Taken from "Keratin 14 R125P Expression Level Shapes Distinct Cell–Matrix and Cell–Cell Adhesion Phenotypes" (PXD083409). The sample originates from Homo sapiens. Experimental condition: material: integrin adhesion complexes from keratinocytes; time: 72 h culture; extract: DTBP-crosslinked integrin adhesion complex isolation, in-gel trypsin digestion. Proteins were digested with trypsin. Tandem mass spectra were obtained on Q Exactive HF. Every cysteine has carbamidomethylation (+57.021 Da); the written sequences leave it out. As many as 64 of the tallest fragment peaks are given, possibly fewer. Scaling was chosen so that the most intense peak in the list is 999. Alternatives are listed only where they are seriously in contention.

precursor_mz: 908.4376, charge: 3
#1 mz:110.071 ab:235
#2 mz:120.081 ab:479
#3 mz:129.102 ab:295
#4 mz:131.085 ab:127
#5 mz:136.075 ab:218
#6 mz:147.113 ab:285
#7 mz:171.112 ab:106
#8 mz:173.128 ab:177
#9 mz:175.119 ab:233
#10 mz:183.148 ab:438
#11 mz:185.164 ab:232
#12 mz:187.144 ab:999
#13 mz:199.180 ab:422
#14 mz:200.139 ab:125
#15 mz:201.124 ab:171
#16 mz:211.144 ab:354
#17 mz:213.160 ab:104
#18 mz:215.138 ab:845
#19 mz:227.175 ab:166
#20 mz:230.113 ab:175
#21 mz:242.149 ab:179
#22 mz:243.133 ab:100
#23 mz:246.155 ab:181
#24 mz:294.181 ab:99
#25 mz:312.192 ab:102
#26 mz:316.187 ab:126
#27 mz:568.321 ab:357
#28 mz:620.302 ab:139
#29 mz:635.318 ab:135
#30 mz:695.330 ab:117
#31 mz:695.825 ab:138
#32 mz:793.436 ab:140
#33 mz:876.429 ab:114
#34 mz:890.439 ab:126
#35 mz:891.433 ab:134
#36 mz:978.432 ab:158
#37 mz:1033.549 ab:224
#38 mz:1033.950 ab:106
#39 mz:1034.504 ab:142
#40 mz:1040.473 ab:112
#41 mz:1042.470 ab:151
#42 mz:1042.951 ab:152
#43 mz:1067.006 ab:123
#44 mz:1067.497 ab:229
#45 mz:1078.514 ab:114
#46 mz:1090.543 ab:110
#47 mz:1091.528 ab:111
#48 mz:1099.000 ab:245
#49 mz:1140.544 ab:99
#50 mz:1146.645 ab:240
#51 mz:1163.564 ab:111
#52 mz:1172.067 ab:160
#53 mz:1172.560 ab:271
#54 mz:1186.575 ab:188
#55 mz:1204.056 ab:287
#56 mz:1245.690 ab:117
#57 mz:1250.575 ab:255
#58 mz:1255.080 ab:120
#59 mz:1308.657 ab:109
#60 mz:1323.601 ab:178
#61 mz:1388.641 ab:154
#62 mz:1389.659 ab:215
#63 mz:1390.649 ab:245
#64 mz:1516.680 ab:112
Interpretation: TLTPIIQEYFEHGDTNEVAEM[+15.9949]LR via the M+1 peak (leaning, 70%); or TLTPIIQ[+0.9840]EYFEHGDTNEVAEM[+15.9949]LR (doubtful, 15%); or other (doubtful, 15%)
Either deamidation, or the instrument picked a heavier isotope.
Source protein: Programmed cell death protein 4 (PDCD4, Q53EL6) | Position in protein: 167-189 | Neutral mass: 2722.291 Da (M+1 peak)
Identified fragments for the leading candidate: y1 at 175.119, y5 at 635.318, y9 at 1078.514, y11 at 1250.575, y13 at 1516.680, y16^2+ at 978.432, y17^2+ at 1042.470, y18^2+ at 1099.000, y20^2+ at 1204.056, b2 at 215.138, b3 at 316.187, y11-CH4SO at 1186.575, y17-NH3^2+ at 1033.950, y18-CH4SO^2+ at 1067.006, y20-CH4SO^2+ at 1172.067, a2 at 187.144, int. LTP-H2O at 294.181, int. LTP at 312.192, imm(H) at 110.071, imm(F) at 120.081, imm(Y) at 136.075, y20-CH4SO^2+ 13C at 1172.560